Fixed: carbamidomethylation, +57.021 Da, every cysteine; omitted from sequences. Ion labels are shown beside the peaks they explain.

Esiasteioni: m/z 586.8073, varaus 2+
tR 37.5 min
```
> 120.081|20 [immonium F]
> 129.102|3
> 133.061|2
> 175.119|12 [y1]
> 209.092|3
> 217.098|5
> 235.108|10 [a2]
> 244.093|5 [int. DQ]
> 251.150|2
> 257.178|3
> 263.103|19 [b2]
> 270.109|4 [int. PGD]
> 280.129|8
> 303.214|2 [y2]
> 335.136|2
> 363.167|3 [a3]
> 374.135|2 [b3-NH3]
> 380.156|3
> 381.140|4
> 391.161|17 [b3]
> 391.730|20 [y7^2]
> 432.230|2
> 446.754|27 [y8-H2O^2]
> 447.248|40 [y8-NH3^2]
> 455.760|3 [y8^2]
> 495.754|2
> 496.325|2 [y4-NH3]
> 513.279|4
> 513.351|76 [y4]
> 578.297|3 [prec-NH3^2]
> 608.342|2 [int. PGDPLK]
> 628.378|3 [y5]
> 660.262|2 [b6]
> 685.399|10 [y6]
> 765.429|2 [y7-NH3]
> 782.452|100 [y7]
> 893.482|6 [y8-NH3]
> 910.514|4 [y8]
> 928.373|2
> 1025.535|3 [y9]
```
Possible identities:
- FDQPGDPLKR 99%
PTMs: none | Molecular formula: C52H81N15O16 | Theoretical neutral mass: 1171.5986 Da | Matched intensity: 90% | Taxon: Homo sapiens | Precursor neutral mass: 1171.600 Da | Stretches of unproven order: P7-L8

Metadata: The material is from Homo sapiens. Peptides were fragmented with HCD.